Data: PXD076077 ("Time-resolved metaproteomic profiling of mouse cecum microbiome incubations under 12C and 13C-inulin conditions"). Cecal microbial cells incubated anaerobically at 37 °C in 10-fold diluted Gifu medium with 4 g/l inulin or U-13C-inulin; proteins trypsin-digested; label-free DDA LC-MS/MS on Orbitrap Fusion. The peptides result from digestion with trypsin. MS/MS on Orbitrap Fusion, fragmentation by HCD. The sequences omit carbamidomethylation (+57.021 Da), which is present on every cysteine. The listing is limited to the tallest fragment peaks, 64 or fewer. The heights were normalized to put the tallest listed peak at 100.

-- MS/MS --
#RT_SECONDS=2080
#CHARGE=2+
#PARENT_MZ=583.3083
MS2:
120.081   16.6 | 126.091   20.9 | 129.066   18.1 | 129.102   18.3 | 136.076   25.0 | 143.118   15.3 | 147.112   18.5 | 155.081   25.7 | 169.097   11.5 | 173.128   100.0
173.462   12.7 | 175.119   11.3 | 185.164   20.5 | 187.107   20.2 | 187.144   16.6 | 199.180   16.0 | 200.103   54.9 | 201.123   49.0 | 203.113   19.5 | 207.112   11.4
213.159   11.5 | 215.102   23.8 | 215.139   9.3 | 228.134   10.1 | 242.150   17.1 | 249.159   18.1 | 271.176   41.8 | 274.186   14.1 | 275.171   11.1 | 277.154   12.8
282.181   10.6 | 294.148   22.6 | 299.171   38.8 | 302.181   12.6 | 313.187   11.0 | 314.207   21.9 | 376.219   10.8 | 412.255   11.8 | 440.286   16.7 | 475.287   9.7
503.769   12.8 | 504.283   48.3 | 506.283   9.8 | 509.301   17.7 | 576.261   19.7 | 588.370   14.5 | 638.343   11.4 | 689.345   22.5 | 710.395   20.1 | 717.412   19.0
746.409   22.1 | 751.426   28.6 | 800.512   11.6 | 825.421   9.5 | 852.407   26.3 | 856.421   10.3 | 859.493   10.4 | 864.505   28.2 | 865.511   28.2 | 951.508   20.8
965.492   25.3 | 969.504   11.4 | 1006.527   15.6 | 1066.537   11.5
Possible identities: {"SILYIADDQK": 0.99}
Elemental formula: C52H84N12O18 | Calculated mass: 1164.6027 Da | Precursor error: -0.5 ppm | Bond coverage: 6 of 9 | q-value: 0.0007 | Observed mass: 1164.602 Da
Ions assigned: 173.128: a2, 201.123: b2, 852.407: y7, 965.492: y8, 136.076: Y immonium, 689.345: y6, 314.207: b3, 576.261: y5, 147.112: y1, 129.102: y1-H2O, 275.171: y2